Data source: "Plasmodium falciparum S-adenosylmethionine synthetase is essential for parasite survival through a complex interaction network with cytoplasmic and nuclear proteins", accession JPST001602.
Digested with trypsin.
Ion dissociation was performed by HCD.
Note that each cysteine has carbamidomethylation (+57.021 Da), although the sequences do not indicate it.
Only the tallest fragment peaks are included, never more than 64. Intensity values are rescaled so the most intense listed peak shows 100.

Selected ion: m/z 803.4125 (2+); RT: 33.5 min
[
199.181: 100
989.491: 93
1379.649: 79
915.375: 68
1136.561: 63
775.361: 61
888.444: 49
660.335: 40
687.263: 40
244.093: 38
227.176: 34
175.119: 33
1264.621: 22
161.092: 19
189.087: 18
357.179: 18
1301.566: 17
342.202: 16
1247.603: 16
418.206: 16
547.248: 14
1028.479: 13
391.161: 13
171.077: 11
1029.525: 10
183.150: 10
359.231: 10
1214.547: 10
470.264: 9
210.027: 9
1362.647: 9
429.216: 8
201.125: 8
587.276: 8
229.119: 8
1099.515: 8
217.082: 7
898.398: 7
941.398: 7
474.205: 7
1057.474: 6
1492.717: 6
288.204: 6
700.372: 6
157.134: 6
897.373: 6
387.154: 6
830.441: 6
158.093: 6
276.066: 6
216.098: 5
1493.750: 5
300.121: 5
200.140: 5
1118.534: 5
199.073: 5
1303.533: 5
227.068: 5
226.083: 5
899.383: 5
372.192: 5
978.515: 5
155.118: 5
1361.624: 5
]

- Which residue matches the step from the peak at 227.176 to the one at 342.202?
  Observed 115.026, residue mass 115.027, matched to aspartate (D).

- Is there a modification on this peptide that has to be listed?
  Nope.

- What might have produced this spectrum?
  IIDQFTIDLENER
Assignment confidence: near certain, 99%
Close rivals: none found

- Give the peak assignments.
  158.09 = y1-NH3+, 175.12 = y1+, 199.18 = a2+, 201.13 = int ID-CO, 216.10 = int DQ-CO, 227.18 = b2+, 229.12 = int ID, 244.09 = int DQ, 342.20 = b3+, 357.18 = int IDQ, 391.16 = int DQF, 418.21 = y3+, 470.26 = b4+, 547.25 = y4+, 660.34 = y5+, 700.37 = b6-H2O+, 775.36 = y6+, 888.44 = y7+, 989.49 = y8+, 1136.56 = y9+, 1247.60 = y10-NH3+, 1264.62 = y10+, 1361.62 = y11-H2O+, 1379.65 = y11+

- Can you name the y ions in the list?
  y1, y3, y4, y5, y6, y7, y8, y9, y10 and y11.

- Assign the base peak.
  The ion observed at m/z 199.181 is a2+. It represents the first 2 residues (II), charge 1+, minus CO.

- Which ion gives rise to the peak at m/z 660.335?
  m/z 660.335 represents y5+, namely the last 5 residues (LENER), charge 1+.